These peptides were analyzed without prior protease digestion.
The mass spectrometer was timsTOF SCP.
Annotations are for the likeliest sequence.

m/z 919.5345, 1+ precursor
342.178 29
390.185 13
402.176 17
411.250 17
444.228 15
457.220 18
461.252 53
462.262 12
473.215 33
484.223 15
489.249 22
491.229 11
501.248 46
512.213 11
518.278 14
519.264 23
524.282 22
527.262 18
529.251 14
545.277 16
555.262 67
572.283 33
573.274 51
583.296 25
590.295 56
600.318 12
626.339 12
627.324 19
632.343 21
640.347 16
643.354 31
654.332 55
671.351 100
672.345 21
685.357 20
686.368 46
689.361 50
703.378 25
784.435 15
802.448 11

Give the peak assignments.
b4 = 342.178, a5 = 461.252, a5+i = 462.262, b5 = 489.249, b6-H2O = 572.283, b6-NH3 = 573.274, b6 = 590.295, b7-H2O = 671.351, b7-H2O+i = 672.345, b7 = 689.361, b8-H2O = 784.435, b8 = 802.448

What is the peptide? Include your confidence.
AVNGFTVLV - confident